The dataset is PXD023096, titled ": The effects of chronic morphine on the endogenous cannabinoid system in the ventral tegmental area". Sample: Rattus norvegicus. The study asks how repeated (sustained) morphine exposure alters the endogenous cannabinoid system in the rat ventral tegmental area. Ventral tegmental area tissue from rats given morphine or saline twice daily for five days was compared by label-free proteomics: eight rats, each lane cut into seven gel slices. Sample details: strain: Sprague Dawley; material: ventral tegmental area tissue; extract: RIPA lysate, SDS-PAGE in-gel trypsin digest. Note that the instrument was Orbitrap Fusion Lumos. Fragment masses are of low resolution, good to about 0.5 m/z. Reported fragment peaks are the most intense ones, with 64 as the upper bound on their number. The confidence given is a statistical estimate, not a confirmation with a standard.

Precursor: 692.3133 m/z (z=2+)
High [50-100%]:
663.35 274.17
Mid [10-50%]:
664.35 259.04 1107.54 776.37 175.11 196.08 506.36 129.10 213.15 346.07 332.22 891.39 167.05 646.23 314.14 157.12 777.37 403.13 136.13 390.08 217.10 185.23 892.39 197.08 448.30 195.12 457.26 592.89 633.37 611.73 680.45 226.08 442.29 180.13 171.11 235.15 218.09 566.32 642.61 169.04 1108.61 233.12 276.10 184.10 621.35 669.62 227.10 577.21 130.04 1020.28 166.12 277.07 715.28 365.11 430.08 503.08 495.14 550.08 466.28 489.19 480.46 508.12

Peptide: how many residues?
Residue count: 11.

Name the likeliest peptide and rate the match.
EM(+15.99)SEDLPYEVR
Match probability: 0.99

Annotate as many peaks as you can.
663.35 (y(5)) | 274.17 (y(2)) | 664.35 (y(5) isotope) | 259.04 (b(2)-H2O) | 1107.54 (y(9)) | 776.37 (y(6)) | 175.11 (y(1)) | 346.07 (b(3)-H2O) | 332.22 (y(5) 2+) | 891.39 (y(7)) | 157.12 (y(1)-H2O) | 777.37 (y(6) isotope) | 403.13 (y(3)) | 136.13 (imm. Y) | 566.32 (y(4)) | 1108.61 (y(9) isotope) | 277.07 (b(2))